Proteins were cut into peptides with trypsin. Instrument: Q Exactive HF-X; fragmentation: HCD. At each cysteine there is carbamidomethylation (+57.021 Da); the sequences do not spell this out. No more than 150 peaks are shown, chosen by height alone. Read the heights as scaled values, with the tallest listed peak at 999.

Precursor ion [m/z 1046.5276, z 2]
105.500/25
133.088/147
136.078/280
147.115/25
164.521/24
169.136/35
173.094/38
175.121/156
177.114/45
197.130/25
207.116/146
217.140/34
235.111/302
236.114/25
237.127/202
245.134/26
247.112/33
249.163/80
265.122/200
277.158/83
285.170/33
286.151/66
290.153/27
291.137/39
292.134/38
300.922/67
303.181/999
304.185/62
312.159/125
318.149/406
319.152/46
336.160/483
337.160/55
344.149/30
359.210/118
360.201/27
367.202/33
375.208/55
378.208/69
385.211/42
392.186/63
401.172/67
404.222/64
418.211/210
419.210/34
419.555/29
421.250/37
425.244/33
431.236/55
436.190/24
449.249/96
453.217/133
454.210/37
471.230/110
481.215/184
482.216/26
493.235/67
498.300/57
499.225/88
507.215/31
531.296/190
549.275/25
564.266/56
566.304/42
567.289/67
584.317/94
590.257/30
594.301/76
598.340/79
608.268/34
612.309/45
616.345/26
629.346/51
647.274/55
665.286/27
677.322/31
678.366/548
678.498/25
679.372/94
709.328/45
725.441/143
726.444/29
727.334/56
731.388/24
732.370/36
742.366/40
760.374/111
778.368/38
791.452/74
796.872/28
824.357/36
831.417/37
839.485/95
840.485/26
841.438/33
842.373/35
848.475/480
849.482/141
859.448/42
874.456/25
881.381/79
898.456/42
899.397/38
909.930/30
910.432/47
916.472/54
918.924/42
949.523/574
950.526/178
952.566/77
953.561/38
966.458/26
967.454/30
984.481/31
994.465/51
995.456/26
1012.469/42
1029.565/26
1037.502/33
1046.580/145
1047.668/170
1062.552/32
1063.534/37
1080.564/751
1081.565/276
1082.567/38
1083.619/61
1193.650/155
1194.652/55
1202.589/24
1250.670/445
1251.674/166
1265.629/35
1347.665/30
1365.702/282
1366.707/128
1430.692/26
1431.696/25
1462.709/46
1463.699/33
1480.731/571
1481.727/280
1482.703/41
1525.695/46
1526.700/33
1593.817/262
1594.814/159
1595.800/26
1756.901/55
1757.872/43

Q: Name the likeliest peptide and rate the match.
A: YATYLDDGLMTGIFLDQR, probable

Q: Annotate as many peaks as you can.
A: y_2 303.181; y_9 1080.564; y_8 949.523; y_13 1480.731; y_5 678.366; b_3 336.160; y_7 848.475; y_11 1250.670; b_3-H2O 318.149; b_2 235.111; y_12 1365.702; y_13 M+1 1481.727; Imm-Y 136.078; y_9 M+1 1081.565; y_14 1593.817; y_3 418.211; int. TY-CO 237.127; int. TY 265.122; y_4 531.296; b_4-H2O 481.215; y_8 M+1 950.526; y_11 M+1 1251.674; y_14 M+1 1594.814; y_1 175.121; y_10 1193.650; a_2 207.116; y_7 M+1 849.482; y_12 M+1 1366.707; a_4 471.230; int. ATYL 449.249; a_5 584.317; y_5 M+1 679.372; b_4 499.225; int. YL 277.158; int. YL-CO 249.163; b_8-H2O 881.381; b_5-H2O 594.301; y_6 791.452; int. TYL 378.208; int. TYLD 493.235; int. LDDG 401.172; y_2-NH3 286.151; int. YLD 392.186; y_2 M+1 304.185; b_6 727.334; y_10 M+1 1194.652; b_3 M+1 337.160; b_9-H2O 994.465; b_3-H2O M+1 319.152; y_13-H2O 1462.709; b_6-H2O 709.328; b_5 612.309; b_9 1012.469; b_8 899.397; y_9 M+2 1082.567; int. AT 173.094; y_9-NH3 1063.534; b_7-H2O 824.357; b_7 842.373; int. LM-CO 217.140; y_3 M+1 419.210; int. TY-H2O 247.112; y_2-H2O 285.170; y_9-H2O 1062.552; a_9 984.481; int. YLDD 507.215; int. LDD 344.149; int. LM 245.134; b_4-H2O M+1 482.216; b_2 M+1 236.114